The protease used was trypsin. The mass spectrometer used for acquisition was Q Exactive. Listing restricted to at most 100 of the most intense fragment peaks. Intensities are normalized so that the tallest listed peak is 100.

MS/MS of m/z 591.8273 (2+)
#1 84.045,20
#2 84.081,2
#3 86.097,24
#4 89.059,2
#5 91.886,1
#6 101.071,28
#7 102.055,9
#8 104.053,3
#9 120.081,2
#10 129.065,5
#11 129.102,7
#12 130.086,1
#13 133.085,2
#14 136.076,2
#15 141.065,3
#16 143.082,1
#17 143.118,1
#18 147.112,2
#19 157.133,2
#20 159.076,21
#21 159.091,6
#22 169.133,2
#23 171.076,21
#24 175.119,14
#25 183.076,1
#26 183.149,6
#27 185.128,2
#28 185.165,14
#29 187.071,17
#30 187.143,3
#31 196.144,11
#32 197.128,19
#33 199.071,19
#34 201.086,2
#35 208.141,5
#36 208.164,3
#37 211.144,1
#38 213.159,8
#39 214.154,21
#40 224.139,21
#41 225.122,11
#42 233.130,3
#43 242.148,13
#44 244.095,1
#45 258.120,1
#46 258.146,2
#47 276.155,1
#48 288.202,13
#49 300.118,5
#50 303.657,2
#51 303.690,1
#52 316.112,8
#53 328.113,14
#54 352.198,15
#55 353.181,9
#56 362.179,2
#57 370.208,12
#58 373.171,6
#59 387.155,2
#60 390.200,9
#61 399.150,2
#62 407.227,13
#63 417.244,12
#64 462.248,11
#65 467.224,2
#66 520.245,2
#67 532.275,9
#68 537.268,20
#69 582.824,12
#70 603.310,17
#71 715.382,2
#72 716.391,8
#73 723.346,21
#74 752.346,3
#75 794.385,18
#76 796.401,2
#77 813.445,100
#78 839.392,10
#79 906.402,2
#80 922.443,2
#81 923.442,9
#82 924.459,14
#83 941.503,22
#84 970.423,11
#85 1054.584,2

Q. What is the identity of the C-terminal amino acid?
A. Arginine, i.e. R.

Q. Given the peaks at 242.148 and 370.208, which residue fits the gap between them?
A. Here the gap is 128.060, a match for glutamine (Q) with its residue mass of 128.059.

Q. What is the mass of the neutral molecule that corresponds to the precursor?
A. In daltons, 1181.640, from (m/z − 1.00728) × 2.

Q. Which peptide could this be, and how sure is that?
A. QLQPLADELR
Certainty: secure, 99%

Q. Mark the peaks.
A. 175.119 is y1; 288.202 is y2; 417.244 is y3; 532.275 is y4; 603.310 is y5; 716.391 is y6; 813.445 is y7; 407.227 is y7^2+; 941.503 is y8; 1054.584 is y9; 242.148 is b2; 370.208 is b3; 462.248 is y8-H2O^2+; 224.139 is b2-H2O; 225.122 is b2-NH3; 352.198 is b3-H2O; 353.181 is b3-NH3; 101.071 is a1; 214.154 is a2; 582.824 is parent-H2O^2+; 157.133 is int. LA-CO; 159.076 is int. AD-CO; 183.149 is int. PL-CO; 185.128 is int. LA; 187.071 is int. AD; 211.144 is int. PL; 316.112 is int. ADE; 84.045 is Imm-E-H2O; 86.097 is Imm-L/I; 102.055 is Imm-E

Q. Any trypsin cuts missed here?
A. No.

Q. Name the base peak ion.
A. The peak at m/z 813.445 belongs to y7, i.e. the last 7 residues (PLADELR), charge 1+.